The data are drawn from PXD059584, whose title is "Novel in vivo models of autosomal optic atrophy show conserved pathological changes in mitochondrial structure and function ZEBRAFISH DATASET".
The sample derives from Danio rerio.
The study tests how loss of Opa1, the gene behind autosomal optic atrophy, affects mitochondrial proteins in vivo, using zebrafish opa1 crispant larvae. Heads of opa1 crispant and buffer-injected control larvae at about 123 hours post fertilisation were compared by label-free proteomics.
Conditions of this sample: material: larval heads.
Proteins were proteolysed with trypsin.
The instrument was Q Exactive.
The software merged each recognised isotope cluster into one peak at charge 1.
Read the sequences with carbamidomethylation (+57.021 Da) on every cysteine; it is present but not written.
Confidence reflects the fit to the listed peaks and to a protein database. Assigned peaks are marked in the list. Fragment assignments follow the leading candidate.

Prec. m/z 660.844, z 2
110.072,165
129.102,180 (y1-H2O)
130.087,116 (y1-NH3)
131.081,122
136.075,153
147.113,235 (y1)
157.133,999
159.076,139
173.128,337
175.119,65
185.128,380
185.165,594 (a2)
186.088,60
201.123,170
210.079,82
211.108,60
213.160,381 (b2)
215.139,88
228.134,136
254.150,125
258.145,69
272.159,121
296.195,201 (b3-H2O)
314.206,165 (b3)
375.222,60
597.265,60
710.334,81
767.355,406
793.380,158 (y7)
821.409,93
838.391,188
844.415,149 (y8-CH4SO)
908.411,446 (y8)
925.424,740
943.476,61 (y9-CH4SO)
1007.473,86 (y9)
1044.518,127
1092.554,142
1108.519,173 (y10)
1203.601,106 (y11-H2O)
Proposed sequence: VLTVDTM(+15.99)NANVK
Assignment confidence: fairly high, 90%
Chemical formula: C55H97N15O20S; Calculated monoisotopic mass: 1319.6755 Da; Intensity explained: 37%; Observed mass: 1319.673 Da; Stretches of unproven order: V1-L2, T6-V11